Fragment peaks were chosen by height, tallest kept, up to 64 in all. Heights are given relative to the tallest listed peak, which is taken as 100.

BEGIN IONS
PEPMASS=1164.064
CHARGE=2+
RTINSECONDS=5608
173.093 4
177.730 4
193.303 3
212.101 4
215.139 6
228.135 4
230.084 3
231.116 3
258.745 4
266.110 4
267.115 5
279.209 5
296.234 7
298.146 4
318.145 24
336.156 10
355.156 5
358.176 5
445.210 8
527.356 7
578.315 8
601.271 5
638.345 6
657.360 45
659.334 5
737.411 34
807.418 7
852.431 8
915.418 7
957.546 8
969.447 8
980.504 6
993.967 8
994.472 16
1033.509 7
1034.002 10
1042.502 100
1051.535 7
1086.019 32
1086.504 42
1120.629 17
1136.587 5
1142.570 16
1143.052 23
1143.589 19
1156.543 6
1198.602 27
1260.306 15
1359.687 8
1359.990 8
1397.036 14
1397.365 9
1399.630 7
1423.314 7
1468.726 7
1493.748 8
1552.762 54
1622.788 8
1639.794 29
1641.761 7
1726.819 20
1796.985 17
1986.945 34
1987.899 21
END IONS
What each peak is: {"y5": 638.345, "y6": 737.411, "y7": 852.431, "y8": 980.504, "y9": 1051.535, "y10": 1198.602, "y13": 1552.762, "y14": 1639.794, "y15": 1726.819, "y17": 1986.945, "y17 2+": 993.967, "y18 2+": 1042.502, "y19 2+": 1086.019, "y14-NH3": 1622.788, "y18-NH3 2+": 1034.002, "internal-PPY": 358.176, "internal-SPPY": 445.210, "y17 2+ isotope": 994.472}
First choice: [+43.0058]-LSPPYSSPQEFAQDVGRMFK
Match confidence: firm, 99%
Not ruled out: none in contention
PTMs: carbamylation on the N-terminus; Calculated mass: 2326.1052 Da; Explained intensity: 47%; Backbone bonds with an ion: 12 of 19; Protein's organism: Homo sapiens; Order not fixed by the main ion series: P4-Y5, P8-E10, G16-K20

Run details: Organism of origin: Homo sapiens. Sample details: strain: U2OS; treatment: untreated; time: 0 h; extract: His10-SUMO-2 conjugate purification (denaturing). Digestion protease: trypsin. Dissociation method: HCD.